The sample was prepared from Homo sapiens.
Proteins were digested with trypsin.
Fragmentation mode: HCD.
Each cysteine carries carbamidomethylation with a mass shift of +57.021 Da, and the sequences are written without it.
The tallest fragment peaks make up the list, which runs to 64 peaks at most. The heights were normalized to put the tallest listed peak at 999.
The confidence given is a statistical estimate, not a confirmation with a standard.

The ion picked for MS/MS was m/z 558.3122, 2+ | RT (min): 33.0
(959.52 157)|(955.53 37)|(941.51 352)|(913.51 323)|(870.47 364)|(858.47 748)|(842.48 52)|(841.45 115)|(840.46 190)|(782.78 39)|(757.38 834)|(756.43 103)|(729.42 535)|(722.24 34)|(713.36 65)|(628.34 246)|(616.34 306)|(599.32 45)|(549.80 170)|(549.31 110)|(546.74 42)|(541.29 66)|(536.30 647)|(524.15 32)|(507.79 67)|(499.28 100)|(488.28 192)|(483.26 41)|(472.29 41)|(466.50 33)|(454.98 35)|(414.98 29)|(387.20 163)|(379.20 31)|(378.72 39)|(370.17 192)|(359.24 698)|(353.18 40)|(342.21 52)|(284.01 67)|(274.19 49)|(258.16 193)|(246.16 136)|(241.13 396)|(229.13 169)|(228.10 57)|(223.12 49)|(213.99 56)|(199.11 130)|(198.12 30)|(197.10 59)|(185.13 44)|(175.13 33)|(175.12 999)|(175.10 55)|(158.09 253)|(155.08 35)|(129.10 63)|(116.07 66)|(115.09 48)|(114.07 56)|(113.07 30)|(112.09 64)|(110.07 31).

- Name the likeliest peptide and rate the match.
  1. TRELQELAR (confidence 99%)

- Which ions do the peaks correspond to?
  {"imm R-NH3": 112.09, "y1-NH3": 158.09, "y1": 175.12, "int. LA": 185.13, "y2-NH3": 229.13, "b2-NH3": 241.13, "y2": 246.16, "b2": 258.16, "y3-NH3": 342.21, "y3": 359.24, "b3-NH3": 370.17, "b6++": 379.20, "b3": 387.20, "y4": 488.28, "y8-NH3++": 499.28, "y8++": 507.79, "parent-H2O++": 549.31, "parent-NH3++": 549.80, "y5-NH3": 599.32, "y5": 616.34, "b5": 628.34, "y6": 729.42, "b6": 757.38, "y7-H2O": 840.46, "y7": 858.47, "b7": 870.47, "a8": 913.51, "b8": 941.51}

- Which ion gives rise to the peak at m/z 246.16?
  m/z 246.16 is assigned as y2, that is, the last 2 residues (AR), charge 1+.

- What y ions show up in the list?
  y1, y2, y3, y4, y5, y6, y7 and y8.

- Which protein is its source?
  Thioredoxin domain-containing protein 11 (TXNDC11, Q6PKC3), residues 894 to 902.

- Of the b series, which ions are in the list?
  b2, b3, b5, b6, b7 and b8.